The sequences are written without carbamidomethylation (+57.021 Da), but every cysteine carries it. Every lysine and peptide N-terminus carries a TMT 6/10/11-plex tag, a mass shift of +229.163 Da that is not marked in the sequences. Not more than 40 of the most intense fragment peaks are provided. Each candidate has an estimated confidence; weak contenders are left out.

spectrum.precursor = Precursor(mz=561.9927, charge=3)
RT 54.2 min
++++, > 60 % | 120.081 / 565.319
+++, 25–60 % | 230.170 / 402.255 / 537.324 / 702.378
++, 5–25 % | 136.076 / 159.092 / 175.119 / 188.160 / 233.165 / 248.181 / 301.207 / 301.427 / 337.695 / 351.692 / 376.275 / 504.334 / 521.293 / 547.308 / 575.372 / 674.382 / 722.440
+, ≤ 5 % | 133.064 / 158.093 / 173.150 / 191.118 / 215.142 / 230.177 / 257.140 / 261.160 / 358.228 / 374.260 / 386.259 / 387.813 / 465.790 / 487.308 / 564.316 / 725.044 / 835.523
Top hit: ATYHFIFAQK (99%)
Monoisotopic mass: 1682.9550 Da
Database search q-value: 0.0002
Protein: Bridge-like lipid transfer protein family member 1 (Bltp1, A2AAE1)
Protein's organism: Mus musculus
Residues the ladder does not order: none
Assignments:
120.081: imm. F
136.076: imm. Y
230.170: intact tag
233.165: internal FI-28
261.160: internal FI
301.207: b1
351.692: b4^2+
374.260: a2
376.275: y1
402.255: b2
487.308: y2-17
504.334: y2
537.324: a3
547.308: b3-18
565.319: b3
575.372: y3
674.382: a4
702.378: b4
722.440: y4
835.523: y5

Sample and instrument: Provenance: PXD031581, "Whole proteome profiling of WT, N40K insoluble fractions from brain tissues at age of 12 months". The sample derives from Mus musculus. The sample: run type: fraction series; material: hippocampus; time: 12 months of age; extract: RIPA-insoluble fraction (8 M urea, 2% SDS); tmt mix: wild type and N40K transgenic; fraction: 36. The sample was digested using trypsin. Instrument: Q Exactive HF; fragmentation: HCD.